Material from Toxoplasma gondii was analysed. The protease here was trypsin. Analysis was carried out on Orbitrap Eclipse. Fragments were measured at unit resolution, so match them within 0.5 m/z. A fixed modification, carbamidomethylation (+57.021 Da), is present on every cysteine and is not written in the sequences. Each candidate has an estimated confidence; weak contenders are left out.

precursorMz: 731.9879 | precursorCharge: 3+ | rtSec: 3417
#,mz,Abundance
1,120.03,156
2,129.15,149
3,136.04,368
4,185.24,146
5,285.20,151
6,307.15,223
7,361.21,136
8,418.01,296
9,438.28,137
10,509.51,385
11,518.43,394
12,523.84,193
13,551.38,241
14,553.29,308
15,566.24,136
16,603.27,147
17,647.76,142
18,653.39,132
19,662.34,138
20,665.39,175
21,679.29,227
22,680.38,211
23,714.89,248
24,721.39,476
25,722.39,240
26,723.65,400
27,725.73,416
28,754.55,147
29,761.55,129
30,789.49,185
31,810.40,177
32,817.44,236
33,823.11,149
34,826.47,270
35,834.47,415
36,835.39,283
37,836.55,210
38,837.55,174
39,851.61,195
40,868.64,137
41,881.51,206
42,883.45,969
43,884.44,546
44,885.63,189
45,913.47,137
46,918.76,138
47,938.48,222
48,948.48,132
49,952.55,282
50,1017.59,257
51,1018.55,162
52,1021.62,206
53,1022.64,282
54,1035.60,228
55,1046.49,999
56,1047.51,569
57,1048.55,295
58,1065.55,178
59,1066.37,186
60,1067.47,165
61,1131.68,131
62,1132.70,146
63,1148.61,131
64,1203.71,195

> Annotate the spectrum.
| m/z | ion |
|---|---|
| 120.03 | immonium F |
| 129.15 | y1-18 |
| 136.04 | immonium Y |
| 307.15 | y2 |
| 361.21 | b7^2 |
| 418.01 | b8^2 |
| 438.28 | b4 |
| 509.51 | b10-18^2 |
| 518.43 | b10^2 |
| 523.84 | y8^2 |
| 551.38 | y4 |
| 553.29 | b5 |
| 662.34 | y5-17 |
| 679.29 | y5 |
| 721.39 | b7 |
| 722.39 | b7 M+1 |
| 817.44 | b8-17 |
| 826.47 | y6 |
| 834.47 | b8 |
| 835.39 | b8 M+1 |
| 883.45 | y7 |
| 884.44 | y7 M+1 |
| 948.48 | b9 |
| 1035.60 | b10 |
| 1046.49 | y8 |
| 1047.51 | y8 M+1 |
| 1148.61 | b11 |

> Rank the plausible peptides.
GNHEDPAINSLYGFQDECK
Estimated probability: 99%

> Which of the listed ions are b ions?
b4, b5, b7, b8, b9, b10 and b11.